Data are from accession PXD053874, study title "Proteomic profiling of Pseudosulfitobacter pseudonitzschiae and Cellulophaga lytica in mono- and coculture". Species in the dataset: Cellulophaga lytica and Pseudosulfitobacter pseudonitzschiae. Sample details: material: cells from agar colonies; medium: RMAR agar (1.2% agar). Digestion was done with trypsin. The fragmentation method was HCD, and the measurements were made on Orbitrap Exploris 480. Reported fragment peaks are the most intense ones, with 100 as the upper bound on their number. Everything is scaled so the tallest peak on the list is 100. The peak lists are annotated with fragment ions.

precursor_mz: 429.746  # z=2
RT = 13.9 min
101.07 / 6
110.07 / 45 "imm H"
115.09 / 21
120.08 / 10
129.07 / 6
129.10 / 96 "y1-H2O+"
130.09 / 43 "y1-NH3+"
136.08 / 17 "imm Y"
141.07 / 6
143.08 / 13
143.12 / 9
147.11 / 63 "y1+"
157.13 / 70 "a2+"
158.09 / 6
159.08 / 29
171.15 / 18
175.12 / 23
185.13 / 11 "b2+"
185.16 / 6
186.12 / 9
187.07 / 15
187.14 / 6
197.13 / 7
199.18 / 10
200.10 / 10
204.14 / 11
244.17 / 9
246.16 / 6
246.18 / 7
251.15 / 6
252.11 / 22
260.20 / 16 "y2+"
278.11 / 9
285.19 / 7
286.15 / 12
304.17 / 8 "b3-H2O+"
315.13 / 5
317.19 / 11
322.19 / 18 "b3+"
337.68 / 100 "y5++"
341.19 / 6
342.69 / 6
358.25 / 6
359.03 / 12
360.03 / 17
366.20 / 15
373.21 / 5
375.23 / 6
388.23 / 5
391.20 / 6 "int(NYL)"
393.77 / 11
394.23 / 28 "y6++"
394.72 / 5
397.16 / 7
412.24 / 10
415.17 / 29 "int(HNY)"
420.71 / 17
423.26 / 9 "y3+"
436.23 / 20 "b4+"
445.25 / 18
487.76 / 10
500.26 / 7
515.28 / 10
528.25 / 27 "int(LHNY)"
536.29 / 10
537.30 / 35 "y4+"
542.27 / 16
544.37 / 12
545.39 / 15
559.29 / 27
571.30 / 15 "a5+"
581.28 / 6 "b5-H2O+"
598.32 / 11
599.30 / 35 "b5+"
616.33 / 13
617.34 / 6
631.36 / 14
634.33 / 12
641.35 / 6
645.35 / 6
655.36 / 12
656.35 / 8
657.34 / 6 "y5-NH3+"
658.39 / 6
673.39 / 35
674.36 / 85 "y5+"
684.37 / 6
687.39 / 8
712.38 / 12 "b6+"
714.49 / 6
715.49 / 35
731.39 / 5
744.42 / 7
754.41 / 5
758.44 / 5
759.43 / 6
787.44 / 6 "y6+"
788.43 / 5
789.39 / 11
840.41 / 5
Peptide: ALHNYLK
Conf.: 0.99
Mods: none
Calculated mass: 857.4759 Da
Explained intensity: 50%
Backbone bonds with an ion: 6 of 6
Protein match: Aerotolerance-related exported protein (Celly_1145, F0RFM5)
Location: 516-522
Measured neutral mass: 857.477 Da
Order not fixed by the main ion series: none
Probable second peptide in the scan: KSGEITLNGAAAR, charge 3, m/z 429.91; its peaks: 175.12 y1+; 246.16 y2+; 317.19 y3+; 388.23 y4+; 445.25 y5+; 515.28 b5+; 559.29 y6+